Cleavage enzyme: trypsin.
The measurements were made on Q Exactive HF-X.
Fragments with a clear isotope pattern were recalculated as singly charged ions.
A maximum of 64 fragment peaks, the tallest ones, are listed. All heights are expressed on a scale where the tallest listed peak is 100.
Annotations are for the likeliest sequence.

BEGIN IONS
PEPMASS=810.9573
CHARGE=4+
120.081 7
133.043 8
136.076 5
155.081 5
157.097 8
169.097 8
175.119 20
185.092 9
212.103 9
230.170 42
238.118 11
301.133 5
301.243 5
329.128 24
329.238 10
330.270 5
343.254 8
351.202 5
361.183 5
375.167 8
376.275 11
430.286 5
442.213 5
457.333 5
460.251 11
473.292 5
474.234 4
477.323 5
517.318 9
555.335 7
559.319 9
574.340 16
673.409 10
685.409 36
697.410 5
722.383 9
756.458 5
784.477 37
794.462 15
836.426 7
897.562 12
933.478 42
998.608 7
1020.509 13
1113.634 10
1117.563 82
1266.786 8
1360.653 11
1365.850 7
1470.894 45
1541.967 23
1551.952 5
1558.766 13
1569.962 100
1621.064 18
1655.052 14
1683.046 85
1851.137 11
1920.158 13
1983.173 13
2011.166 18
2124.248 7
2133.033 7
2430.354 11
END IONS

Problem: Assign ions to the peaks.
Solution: {"y1 +R": 175.119, "y3 +AD": 361.183, "y4 +V": 460.251, "y5 +V": 559.319, "y6 +Y": 722.383, "y7 +N": 836.426, "y8 +P": 933.478, "y9 +S": 1020.509, "y10 +P": 1117.563, "y14": 1558.766, "b1 +(tmt)-L": 343.254, "b2 +S": 430.286, "b3 +S": 517.318, "b5 +PA": 685.409, "b6 +V": 784.477, "b7 +I": 897.562, "b8 +T": 998.608, "b9 +D": 1113.634, "b10 +K(tmt)": 1470.894, "b11 +V": 1569.962, "b12 +I": 1683.046, "b14 +PA": 1851.137, "b15 +C(cam)": 2011.166, "b16 +L": 2124.248, "b11-H2O": 1551.952, "a11": 1541.967, "a12": 1655.052, "a15": 1983.173, "internal SP-CO": 157.097, "internal PA": 169.097, "internal SP": 185.092, "internal PN": 212.103, "internal PAC(cam)": 329.128, "internal PNY": 375.167, "internal IPAC(cam)": 442.213, "internal K(tmt)V": 457.333, "internal DK(tmt)": 473.292, "internal PNYV": 474.234, "internal TDK(tmt)": 574.340, "internal TDK(tmt)V": 673.409, "immonium C(cam)": 133.043, "immonium Y": 136.076, "whole tag": 230.170}

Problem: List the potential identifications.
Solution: {"(tmt)-LSSPAVITDK(tmt)VIPAC(cam)LPSPNYVVADR": "99%"}

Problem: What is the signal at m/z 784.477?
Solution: m/z 784.477 corresponds to b6, i.e. the first 6 residues (LSSPAV), charge 1+.